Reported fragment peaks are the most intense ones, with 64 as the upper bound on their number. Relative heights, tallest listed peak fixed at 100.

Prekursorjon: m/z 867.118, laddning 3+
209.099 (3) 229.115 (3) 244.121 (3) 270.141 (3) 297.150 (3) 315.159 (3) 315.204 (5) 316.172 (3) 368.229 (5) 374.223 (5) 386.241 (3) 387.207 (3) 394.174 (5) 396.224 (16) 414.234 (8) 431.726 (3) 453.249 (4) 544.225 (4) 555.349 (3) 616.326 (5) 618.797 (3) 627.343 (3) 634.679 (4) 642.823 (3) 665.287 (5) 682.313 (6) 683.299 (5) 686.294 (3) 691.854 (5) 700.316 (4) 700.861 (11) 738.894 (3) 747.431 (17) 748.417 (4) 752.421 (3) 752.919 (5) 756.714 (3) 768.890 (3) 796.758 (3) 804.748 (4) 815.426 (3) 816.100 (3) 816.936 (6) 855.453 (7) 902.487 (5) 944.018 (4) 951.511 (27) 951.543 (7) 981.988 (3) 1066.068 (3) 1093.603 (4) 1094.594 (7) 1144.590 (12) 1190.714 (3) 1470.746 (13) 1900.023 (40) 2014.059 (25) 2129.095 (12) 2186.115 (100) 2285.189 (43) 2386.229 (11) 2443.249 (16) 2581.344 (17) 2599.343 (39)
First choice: GVGTVGDNPGLESSVGVVIDGVYRPR, probability 90%
Chemical formula: C112H183N33O38 | Calculated monoisotopic mass: 2598.3402 Da | Cleavages seen: 11 of 25 | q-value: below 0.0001 | From protein: TonB-dependent receptor (CCNA_03444, A0A0H3CDA5) | Location: 99-124 | Species: Caulobacter vibrioides | Neutral mass: 2598.332 Da
Labelled peaks:
2186.115 y_21
2285.189 y_22
1900.023 y_18
2599.343 p
2014.059 y_19
747.431 y_6
396.224 b_5-H2O
2443.249 y_24
2129.095 y_20
2386.229 y_23
414.234 b_5
682.313 b_8-H2O
816.936 y_15++
683.299 b_8-NH3
752.919 y_14++ isotope
700.316 b_8
453.249 b_6-H2O
386.241 a_5
431.726 y_7++
297.150 b_4-H2O
752.421 y_14++

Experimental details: The sample is from Caulobacter vibrioides NA1000. Recorded for this sample: strain: NA1000; material: whole cells. Digested with trypsin. Source instrument: timsTOF Pro.